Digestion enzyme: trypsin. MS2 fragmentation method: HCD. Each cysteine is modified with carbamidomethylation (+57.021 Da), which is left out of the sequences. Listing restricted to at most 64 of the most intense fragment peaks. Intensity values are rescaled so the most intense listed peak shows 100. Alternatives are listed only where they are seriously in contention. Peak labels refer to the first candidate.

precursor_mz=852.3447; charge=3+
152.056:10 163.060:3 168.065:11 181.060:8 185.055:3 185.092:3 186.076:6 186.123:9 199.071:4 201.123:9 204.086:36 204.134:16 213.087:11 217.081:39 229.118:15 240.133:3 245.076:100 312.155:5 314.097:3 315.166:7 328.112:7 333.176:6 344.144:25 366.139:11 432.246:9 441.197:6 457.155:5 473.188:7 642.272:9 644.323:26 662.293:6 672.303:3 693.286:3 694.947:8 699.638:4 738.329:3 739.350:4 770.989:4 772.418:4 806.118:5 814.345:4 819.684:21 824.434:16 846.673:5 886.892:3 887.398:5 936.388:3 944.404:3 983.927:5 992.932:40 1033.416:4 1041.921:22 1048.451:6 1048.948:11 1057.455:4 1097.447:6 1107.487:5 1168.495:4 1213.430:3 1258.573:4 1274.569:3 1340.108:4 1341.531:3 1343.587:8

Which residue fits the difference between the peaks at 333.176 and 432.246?
Taking the difference yields 99.070, in agreement with valine (V), residue mass 99.068.

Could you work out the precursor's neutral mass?
The calculation (m/z − 1.00728) × 3 returns 2554.012 Da.

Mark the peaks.
204.134 y(2), 333.176 y(3), 432.246 y(4), 644.323 y(6), 772.418 y(7), 1274.569 y(11), 1041.921 y(18)++, 770.989 y(20)+++, 245.076 b(2), 344.144 b(3), 473.188 b(4), 186.123 y(2)-H2O, 315.166 y(3)-H2O, 1343.587 y(12)-H3PO4, 672.303 y(12)-H3PO4++, 886.892 y(16)-H3PO4++, 944.404 y(17)-H3PO4++, 992.932 y(18)-H3PO4++, 1033.416 y(18)-NH3++, 1057.455 y(19)-H3PO4++, 217.081 a(2), 819.684 precursor-H3PO4+++, 846.673 precursor-NH3+++, 185.092 internal PD-CO, 201.123 internal EV-CO, 213.087 internal PD, 229.118 internal EV, 312.155 internal PDV, 328.112 internal PDD, 441.197 internal VEPD, 457.155 internal EPDD, 642.272 internal PDDEGK, 887.398 y(16)-H3PO4++ isotope

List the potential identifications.
DEVEPDDEGKS(+79.97)DEEEKPDVEGK
Probability correct: 99%
Other possibilities: nothing close